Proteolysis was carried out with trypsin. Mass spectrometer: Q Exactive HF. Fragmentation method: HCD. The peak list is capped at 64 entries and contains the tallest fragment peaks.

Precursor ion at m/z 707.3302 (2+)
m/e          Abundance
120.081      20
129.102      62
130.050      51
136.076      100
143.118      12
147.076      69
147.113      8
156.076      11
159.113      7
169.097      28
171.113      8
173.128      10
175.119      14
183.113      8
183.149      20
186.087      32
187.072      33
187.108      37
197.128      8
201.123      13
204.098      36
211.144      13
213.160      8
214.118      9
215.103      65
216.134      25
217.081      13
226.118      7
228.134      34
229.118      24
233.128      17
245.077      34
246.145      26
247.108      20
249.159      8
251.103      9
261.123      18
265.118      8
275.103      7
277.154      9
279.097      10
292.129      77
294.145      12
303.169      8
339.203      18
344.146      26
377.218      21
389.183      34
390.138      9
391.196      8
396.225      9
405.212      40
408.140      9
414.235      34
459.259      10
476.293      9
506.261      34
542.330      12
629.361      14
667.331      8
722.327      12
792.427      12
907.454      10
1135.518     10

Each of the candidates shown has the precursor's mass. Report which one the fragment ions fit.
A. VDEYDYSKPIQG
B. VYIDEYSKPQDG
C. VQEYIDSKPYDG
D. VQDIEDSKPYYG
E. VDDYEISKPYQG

The answer is VDEYDYSKPIQG, option A.

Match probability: 99%
Assigned peaks: imm. Y at 136.076, y2-H2O at 186.087, y2-NH3 at 187.072, a2 at 187.108, y2 at 204.098, b2 at 215.103, int PIQ at 339.203, b3 at 344.146, y4-H2O at 396.225, int DEY at 408.140, y4 at 414.235, y5 at 542.330, y6 at 629.361, y7 at 792.427, y8 at 907.454